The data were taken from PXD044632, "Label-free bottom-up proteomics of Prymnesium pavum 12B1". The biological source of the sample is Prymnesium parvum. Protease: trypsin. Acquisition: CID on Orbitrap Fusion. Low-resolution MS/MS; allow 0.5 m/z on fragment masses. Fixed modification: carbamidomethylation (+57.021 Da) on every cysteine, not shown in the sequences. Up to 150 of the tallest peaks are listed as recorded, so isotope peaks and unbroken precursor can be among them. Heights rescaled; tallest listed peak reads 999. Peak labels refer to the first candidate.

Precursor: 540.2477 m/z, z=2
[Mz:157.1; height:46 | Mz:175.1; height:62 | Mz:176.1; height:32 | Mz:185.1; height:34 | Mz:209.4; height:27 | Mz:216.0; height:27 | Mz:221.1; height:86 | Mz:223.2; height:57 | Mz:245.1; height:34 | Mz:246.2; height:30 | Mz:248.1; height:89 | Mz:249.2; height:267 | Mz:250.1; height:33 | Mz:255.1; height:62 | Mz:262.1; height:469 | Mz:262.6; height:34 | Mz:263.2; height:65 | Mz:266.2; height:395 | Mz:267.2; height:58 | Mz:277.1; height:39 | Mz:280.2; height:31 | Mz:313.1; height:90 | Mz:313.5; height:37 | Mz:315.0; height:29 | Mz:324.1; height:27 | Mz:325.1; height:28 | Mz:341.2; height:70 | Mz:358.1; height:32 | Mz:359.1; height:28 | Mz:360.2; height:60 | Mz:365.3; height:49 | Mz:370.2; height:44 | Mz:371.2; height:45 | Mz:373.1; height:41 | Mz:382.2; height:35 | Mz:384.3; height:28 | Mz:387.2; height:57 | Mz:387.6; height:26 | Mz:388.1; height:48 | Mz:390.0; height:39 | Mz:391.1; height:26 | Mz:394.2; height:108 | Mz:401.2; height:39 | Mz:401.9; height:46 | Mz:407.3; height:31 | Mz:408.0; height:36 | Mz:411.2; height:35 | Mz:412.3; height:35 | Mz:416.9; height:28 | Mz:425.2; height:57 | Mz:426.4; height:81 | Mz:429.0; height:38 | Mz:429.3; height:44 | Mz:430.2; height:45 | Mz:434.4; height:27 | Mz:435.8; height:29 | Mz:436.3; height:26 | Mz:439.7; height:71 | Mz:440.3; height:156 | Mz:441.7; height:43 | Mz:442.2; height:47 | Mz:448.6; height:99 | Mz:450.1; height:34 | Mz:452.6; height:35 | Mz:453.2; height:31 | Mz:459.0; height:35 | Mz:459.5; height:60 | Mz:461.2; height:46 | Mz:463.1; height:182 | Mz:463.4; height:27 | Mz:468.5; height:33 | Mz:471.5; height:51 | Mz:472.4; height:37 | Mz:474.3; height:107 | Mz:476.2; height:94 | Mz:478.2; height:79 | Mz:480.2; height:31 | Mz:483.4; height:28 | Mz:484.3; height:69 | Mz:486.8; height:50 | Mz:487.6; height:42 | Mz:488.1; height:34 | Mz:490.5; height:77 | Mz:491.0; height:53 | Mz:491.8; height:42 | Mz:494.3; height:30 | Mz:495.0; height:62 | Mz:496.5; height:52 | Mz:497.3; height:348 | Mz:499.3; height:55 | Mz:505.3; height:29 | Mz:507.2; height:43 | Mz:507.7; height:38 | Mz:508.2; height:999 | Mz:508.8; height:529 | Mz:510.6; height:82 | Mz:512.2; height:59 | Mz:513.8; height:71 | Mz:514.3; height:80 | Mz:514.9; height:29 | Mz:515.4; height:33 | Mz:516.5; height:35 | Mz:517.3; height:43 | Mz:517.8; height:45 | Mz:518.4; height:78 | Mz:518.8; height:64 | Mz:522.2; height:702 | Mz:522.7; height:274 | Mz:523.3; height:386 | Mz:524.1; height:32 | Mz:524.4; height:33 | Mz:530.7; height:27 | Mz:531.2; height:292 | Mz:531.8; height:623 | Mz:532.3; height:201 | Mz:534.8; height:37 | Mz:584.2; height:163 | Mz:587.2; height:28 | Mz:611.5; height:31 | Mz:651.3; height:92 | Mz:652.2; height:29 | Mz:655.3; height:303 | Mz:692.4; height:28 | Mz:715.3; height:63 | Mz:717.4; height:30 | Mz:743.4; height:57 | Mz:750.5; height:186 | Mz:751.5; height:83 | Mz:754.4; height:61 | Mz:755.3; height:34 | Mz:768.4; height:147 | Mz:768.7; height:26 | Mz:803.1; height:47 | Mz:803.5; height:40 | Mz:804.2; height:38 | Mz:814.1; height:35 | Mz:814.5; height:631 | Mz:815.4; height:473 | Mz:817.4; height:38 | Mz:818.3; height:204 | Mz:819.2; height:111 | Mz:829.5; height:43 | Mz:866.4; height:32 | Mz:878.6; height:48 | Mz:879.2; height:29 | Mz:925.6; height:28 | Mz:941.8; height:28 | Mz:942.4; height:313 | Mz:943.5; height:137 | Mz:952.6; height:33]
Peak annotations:
ion	m/z
y1 +R	175.1
y2 +S	262.1
y5 +IM[Oxidation]E	651.3
y6 +Y	814.5
y7 +Q	942.4
b2 +HQ	266.2
b6	818.3
b2-H2O	248.1
b2-NH3	249.2
b3-H2O	411.2
a3	401.2
a4	514.3
p-H2O++	531.2
y5 M+1	652.2
b6 M+1	819.2
y7 M+1	943.5
Candidates:
- HQYIM[Oxidation]ESR	probable
Formula: C45H70N14O15S
Theoretical neutral mass: 1078.4866 Da
Mass error: -5.3 ppm
Share of listed intensity explained: 23%
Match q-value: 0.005
Species: Prymnesium parvum
Observed mass: 1078.481 Da
Order taken from the database: I4-E6